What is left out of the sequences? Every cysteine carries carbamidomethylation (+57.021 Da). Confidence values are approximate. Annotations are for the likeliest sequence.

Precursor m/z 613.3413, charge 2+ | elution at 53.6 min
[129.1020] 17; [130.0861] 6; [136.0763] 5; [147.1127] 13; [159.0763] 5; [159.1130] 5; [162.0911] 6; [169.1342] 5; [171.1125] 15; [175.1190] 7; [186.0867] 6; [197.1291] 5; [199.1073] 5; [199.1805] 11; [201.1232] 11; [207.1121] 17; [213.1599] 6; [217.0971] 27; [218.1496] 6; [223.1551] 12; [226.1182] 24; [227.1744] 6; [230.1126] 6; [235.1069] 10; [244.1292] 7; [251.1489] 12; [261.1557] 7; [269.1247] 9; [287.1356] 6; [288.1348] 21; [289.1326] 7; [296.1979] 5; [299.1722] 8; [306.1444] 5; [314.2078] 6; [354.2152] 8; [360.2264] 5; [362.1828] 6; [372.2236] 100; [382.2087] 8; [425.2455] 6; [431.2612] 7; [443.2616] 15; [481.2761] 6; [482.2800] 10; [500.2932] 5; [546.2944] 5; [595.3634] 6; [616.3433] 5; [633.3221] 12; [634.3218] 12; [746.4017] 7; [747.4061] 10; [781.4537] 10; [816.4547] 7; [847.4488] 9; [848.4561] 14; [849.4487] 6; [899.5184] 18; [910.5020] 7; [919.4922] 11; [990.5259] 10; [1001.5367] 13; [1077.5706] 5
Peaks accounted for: 147.1127 is y_1 +K; 261.1557 is y_2 +N; 899.5184 is y_8; 199.1073 is b_2 +TP; 129.1020 is y_1-H2O; 130.0861 is y_1-NH3; 244.1292 is y_2-NH3; 171.1125 is a_2; 299.1722 is a_3
Peptide: TPQPVIDTLNK
Estimated confidence: fairly high
Chemical formula: C54H92N14O18 | Precursor error: -2.7 ppm | Share of listed intensity explained: 14% | Bond coverage: 4 of 10 | Source protein: Extra-cytoplasmic solute receptor (bugT, Q1LDN8) | Residues: 265-275 | Precursor neutral mass: 1224.668 Da | Residues the ladder does not order: T1-P2, P4-L9

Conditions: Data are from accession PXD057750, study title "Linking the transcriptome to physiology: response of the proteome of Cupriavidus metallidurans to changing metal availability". Organism of origin: Cupriavidus metallidurans CH34. Protein cleavage by trypsin. The instrument was Orbitrap Exploris 480, and the fragmentation method was HCD.